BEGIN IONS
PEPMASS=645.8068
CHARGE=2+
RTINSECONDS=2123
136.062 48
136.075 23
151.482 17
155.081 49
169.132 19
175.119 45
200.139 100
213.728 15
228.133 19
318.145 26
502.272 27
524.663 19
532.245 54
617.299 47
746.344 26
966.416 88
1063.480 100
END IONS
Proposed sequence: NIPGYEDAQQR
ID confidence: 99%
Close rivals: none
Calculated mass: 1289.6000 Da; Precursor error: -0.8 ppm; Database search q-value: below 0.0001; Protein: Exodeoxyribonuclease III (Xth) (xthA2, Q1LP51); Observed mass: 1289.599 Da
Explained peaks:
- y1, 175.119
- y4, 502.272
- y5, 617.299
- y6, 746.344
- y8, 966.416
- y9, 1063.480
- y9++, 532.245
- b2, 228.133
- a2, 200.139
- PG internal, 155.081
- PGY internal, 318.145
- imm. Y, 136.075

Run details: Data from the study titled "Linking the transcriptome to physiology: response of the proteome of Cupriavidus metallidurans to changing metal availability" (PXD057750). The sample was obtained from Cupriavidus metallidurans CH34. The sample: medium: Tris-buffered mineral salt medium with sodium gluconate. Protease: trypsin. Mass spectrometer Orbitrap Exploris 480, fragmentation HCD.